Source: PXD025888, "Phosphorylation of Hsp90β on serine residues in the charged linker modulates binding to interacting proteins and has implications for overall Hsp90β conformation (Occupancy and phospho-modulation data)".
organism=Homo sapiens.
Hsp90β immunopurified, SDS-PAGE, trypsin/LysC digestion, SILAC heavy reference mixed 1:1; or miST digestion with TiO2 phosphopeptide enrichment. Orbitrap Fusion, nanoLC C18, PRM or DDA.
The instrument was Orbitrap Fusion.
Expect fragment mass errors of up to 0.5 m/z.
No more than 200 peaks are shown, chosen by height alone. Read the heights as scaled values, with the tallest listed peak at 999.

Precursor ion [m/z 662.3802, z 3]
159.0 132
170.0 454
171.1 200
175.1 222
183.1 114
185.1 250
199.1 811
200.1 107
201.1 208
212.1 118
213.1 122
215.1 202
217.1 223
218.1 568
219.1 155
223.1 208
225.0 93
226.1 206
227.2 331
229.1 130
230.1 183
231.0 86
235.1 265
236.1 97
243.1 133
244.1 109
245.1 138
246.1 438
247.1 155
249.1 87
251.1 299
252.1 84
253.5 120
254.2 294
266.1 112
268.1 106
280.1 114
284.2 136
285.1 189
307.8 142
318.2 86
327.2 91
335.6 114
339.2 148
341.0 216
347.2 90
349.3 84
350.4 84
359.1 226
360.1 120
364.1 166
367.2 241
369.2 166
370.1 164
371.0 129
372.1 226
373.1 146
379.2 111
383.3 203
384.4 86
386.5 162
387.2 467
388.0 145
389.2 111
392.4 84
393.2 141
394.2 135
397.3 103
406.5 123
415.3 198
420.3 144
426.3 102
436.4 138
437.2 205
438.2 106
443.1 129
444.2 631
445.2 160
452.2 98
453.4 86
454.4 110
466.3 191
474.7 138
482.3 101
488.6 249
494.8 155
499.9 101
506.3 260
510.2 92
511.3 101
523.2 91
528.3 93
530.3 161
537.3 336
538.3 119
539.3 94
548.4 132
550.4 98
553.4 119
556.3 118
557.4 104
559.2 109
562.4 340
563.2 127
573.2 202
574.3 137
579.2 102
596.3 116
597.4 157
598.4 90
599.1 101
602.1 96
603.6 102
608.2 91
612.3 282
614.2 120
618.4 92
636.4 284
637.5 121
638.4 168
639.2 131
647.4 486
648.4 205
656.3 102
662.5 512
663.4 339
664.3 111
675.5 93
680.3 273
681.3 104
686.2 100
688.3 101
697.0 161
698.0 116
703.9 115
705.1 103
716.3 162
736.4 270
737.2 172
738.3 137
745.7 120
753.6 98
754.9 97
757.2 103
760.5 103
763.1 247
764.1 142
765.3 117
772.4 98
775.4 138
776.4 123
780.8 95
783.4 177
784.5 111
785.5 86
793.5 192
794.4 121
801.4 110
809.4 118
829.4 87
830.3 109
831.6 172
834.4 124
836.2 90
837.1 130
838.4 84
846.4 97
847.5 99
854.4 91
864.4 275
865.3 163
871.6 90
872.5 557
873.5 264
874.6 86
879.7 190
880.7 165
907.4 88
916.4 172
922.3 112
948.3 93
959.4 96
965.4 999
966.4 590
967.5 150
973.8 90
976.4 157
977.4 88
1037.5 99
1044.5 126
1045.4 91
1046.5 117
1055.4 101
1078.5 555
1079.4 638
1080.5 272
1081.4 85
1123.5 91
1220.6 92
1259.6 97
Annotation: y2 +VK[Label:13C(6)15N(2)] at 254.2, y3 +L at 367.2, y4 +V at 466.3, y5 +A at 537.3, y6 +V at 636.4, y7 +F at 783.4, y10 +GGF at 1044.5, y14++ at 763.1, y15++ +H at 831.6, b2 +IL at 227.2, b9++ at 499.9, b12++ +GFF at 675.5, b14++ +VA at 760.5, a2 at 199.1, y5 isotope at 538.3, y6 isotope at 637.5, y7 isotope at 784.5, y10 isotope at 1045.4
Suggested sequence: ILPHHQNTGGFFVAVLVK[Label:13C(6)15N(2)]
Assignment confidence: firm
Chemical formula: C88[13C]6H145N23[15N]2O22
Calculated mass: 1984.1138 Da
Error: +2.5 ppm
Order not shown by the fragments: H5-T8, G10-F11, V17-K18